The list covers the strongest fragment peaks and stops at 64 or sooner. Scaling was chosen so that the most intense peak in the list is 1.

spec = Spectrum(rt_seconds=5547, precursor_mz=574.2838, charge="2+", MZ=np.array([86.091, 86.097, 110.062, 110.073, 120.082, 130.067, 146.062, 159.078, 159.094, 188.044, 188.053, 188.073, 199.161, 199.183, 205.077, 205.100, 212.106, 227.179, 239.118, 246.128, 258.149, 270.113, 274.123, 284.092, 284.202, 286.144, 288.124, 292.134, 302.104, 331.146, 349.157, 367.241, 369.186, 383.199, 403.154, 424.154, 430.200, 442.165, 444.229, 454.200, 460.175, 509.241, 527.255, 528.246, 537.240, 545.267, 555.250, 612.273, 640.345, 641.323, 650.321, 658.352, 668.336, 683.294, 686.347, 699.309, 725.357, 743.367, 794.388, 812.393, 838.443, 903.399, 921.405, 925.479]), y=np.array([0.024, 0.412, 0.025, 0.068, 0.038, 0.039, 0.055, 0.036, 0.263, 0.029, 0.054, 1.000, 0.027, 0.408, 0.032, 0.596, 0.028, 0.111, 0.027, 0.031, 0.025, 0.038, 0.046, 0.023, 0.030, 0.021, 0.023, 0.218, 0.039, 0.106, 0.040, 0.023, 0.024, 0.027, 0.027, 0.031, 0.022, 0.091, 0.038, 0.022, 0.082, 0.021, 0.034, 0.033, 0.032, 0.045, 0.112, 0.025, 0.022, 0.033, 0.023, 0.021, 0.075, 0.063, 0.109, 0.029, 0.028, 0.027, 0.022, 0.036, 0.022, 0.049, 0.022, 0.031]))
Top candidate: LIGTEGDIGSW, 99%
Chemical formula: C51H78N12O18
Precursor error: -2.3 ppm
Intensity explained: 55%
Backbone bonds with an ion: 6 of 10
From protein: 26S proteasome non-ATPase regulatory subunit 2 homolog A (RPN1A, Q9SIV2)
Position in protein: 140-150
Taxon: Arabidopsis thaliana
Observed mass: 1146.553 Da
Cleavage: one end was not made by the enzyme
What each peak is: {"L/I immonium": 86.097, "int(GT)": 159.078, "W immonium": 159.094, "a2": 199.183, "y1": 205.100, "b2": 227.179, "int(IGS)": 258.149, "int(GTE-H2O)": 270.113, "y2-H2O": 274.123, "int(EGD-H2O)": 284.092, "b3": 284.202, "int(GDI)": 286.144, "int(GTE)": 288.124, "y2": 292.134, "int(EGD)": 302.104, "y3-H2O": 331.146, "y3": 349.157, "b4-H2O": 367.241, "int(TEGD)": 403.154, "y4-H2O": 444.229, "a7": 658.352, "b7-H2O": 668.336, "b7": 686.347, "b9-H2O": 838.443, "y9-H2O": 903.399, "y9": 921.405, "b10-H2O": 925.479}

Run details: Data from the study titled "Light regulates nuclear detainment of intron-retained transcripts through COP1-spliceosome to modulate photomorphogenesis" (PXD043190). Sample origin: Arabidopsis thaliana. Sample details: genotype: DCS2 overexpression (YFP tag); treatment: immunoprecipitation bait DCS2 (YFP tag). Digestion enzyme: trypsin. MS/MS on Orbitrap Fusion, fragmentation by HCD.